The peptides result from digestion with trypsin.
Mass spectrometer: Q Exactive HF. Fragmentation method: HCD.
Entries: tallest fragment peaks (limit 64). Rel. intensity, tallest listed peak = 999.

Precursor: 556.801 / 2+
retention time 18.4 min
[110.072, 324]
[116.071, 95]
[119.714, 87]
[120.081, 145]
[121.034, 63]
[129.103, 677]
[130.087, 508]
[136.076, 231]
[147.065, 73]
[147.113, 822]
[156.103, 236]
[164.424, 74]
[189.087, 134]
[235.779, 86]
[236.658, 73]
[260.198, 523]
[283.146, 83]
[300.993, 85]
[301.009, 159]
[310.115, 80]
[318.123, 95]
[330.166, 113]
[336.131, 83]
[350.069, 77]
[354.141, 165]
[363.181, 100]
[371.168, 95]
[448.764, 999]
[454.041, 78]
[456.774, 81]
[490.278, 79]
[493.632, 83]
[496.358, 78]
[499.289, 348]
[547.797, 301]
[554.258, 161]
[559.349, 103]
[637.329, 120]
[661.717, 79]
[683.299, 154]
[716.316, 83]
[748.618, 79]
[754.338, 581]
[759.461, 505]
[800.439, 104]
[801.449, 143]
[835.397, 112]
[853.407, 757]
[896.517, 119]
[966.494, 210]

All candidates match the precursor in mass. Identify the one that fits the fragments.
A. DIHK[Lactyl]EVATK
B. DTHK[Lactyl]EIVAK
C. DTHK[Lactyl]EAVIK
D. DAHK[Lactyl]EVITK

C, DTHK[Lactyl]EAVIK.

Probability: 0.90
Matched peaks:
imm. H	110.072
y1-H2O	129.103
y1-NH3	130.087
y1	147.113
a2	189.087
y2	260.198
int K[Lactyl]E	330.166
b3-H2O	336.131
b3	354.141
y7^2+	448.764
y8-H2O^2+	490.278
y8^2+	499.289
p-H2O^2+	547.797
b4	554.258
y5	559.349
b5	683.299
b6	754.338
y6	759.461
b7-H2O	835.397
b7	853.407
y7	896.517
b8	966.494